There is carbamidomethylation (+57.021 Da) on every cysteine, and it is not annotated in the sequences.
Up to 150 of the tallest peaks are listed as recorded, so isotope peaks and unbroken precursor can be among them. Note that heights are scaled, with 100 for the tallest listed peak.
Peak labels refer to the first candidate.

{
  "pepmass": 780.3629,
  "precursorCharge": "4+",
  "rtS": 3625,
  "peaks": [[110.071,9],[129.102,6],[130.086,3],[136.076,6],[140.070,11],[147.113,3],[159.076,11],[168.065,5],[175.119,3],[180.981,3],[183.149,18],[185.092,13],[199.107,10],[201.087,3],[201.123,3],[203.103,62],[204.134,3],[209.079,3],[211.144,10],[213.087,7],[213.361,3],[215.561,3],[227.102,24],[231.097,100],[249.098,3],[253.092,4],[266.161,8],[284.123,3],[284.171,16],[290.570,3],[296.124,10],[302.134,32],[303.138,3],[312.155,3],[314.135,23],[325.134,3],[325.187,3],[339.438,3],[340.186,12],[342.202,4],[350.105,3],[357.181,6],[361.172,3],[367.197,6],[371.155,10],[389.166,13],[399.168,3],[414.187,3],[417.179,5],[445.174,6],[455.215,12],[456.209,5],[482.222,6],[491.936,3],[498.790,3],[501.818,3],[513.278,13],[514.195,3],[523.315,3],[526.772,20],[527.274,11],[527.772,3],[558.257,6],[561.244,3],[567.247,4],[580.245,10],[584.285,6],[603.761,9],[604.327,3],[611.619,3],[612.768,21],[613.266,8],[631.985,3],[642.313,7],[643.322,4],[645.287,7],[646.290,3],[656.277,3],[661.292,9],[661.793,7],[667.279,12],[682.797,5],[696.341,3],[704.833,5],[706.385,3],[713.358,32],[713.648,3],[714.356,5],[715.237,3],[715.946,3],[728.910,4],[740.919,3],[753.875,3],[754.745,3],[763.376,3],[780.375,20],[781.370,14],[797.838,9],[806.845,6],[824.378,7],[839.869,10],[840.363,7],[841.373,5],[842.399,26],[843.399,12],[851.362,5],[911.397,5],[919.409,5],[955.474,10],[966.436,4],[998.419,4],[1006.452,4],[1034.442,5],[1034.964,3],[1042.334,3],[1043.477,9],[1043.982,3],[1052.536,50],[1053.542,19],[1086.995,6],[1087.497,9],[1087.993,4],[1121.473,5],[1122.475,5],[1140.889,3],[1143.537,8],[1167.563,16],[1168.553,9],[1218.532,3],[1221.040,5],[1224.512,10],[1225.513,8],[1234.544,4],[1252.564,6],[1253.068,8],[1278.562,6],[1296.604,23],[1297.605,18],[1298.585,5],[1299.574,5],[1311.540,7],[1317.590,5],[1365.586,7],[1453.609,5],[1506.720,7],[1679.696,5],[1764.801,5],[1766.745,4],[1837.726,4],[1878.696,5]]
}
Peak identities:
y1	147.113
y2	284.171
y4	513.278
y5	642.313
y6	713.358
y6++	357.181
y7	842.399
y8	955.474
y9	1052.536
y9++	526.772
y10	1167.563
y10++	584.285
y11	1296.604
y13++	753.875
b2	231.097
b3	302.134
b4	389.166
b16++	806.845
y1-H2O	129.102
y1-NH3	130.086
y2-H2O	266.161
b2-H2O	213.087
b3-H2O	284.123
b4-H2O	371.155
b16-H2O++	797.838
a2	203.103
a4	361.172
int AS	159.076
int PI-CO	183.149
int SP	185.092
int PE-CO	199.107
int EA	201.087
int LS	201.123
int PI	211.144
int PE	227.102
int SPE-H2O	296.124
int SPE	314.135
int NPI	325.187
int PIE	340.186
int PESM	445.174
int PIED	455.215
int PESML	558.257
int PSHGSN	580.245
int PESMLS	645.287
immonium H	110.071
b3 M+1	303.138
y9++ M+1	527.274
y9++ M+2	527.772
y5 M+1	643.322
int PESMLS M+1	646.290
y6 M+1	714.356
y7 M+1	843.399
y9 M+1	1053.542
y11 M+1	1297.605
Peptide: TEASPESMLSPSHGSNPIEDPLEAETQHK - 99%
Mods: none; Elemental formula: C130H204N36O51S; Theoretical neutral mass: 3117.4197 Da; Mass error: +0.9 ppm; Matched intensity: 60%; Bonds covered: 14 of 28; Protein: Bromodomain-containing protein 8 (BRD8, Q9H0E9); Order taken from the database: T1-E2, P5-N16, P17-I18, T26-Q27

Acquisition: Origin (species): Homo sapiens. Sample conditions: clinical group: histologically normal; time: adult; material: retina; extract: basic reversed-phase peptide fractionation; method: basic reversed-phase fractionation, LTQ Orbitrap Elite; fraction: 23. Proteolysis was carried out with trypsin. Tandem mass spectra were obtained by HCD.